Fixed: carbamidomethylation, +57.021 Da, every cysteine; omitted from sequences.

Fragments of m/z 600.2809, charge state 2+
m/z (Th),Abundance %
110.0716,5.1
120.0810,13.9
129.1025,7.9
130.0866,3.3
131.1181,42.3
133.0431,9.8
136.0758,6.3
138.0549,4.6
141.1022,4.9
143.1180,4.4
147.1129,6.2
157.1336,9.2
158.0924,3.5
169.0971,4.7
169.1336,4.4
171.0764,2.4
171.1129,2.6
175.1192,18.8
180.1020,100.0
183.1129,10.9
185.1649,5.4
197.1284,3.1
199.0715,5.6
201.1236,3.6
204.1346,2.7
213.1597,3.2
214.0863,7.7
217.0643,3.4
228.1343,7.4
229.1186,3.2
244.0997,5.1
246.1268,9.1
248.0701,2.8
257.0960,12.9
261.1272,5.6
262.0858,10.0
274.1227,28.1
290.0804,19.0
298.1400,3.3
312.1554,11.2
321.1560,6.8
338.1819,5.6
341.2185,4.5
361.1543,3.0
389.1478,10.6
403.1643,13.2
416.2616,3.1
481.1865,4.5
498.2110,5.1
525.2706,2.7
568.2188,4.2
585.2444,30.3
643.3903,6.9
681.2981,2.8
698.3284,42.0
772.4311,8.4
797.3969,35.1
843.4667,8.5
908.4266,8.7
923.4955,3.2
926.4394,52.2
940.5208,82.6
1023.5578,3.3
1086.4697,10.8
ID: LCEVLSCYR
How sure: very strong, 99%
PTMs: only the fixed ones
Calculated monoisotopic mass: 1198.5475 Da
Share of listed intensity explained: 40%
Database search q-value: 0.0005
Order taken from the database: none
Peak identities: 133.0431 immonium C(cam); 136.0758 immonium Y; 158.0924 y1-NH3; 175.1192 y1; 246.1268 a2; 274.1227 b2; 321.1560 y2-NH3; 338.1819 y2; 361.1543 internal-LSC; 389.1478 internal-CEV; 403.1643 b3; 481.1865 y3-NH3; 498.2110 y3; 568.2188 y4-NH3; 585.2444 y4; 681.2981 y5-NH3; 698.3284 y5; 797.3969 y6; 908.4266 y7-H2O; 926.4394 y7; 1086.4697 y8

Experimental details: The study's record names Spodoptera frugiperda and Trichoplusia ni. The sample: strain: Sf21; material: cells; extract: tryptic peptides, high pH reversed-phase prefractionated; method: MaxQuant Andromeda peak list, HCD FTMS. The proteins underwent trypsin digestion. Fragment peaks have been charge-reduced to 1+ wherever their charge could be determined.